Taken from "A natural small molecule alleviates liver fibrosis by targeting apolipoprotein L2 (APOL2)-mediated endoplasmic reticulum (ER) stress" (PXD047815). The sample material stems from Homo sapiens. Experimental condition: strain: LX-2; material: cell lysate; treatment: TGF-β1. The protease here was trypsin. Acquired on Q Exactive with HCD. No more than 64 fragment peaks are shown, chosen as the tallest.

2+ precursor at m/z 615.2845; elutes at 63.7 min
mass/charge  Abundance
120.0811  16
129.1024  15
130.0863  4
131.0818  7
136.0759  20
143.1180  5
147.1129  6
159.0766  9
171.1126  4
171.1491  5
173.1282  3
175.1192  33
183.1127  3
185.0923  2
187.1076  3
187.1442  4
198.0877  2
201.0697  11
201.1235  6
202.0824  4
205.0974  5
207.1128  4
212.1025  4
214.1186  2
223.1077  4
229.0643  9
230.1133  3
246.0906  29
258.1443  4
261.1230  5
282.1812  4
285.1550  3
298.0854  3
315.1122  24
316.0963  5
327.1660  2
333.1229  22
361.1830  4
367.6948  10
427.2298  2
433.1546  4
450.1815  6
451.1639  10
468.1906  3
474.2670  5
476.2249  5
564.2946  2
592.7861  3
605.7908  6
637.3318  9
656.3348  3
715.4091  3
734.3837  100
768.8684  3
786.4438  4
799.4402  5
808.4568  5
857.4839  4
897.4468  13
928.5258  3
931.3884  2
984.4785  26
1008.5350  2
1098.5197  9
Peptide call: MNSYPYLADR
ID confidence: 99%
PTMs: none
Elemental formula: C54H80N14O17S
Protein: RNA-binding protein 7 (RBM7, Q9Y580)
Location: 202-211
Neutral mass: 1228.554 Da
Peaks accounted for: 734.3837: y6; 175.1192: y1; 246.0906: b2; 984.4785: y8; 315.1122: b3-H2O; 333.1229: b3; 136.0759: imm. Y; 897.4468: y7; 367.6948: y6^2+; 229.0643: b2-NH3; 1098.5197: y9; 637.3318: y5; 316.0963: b3-NH3; 261.1230: internal YP; 474.2670: y4; 361.1830: y3; 202.0824: internal NS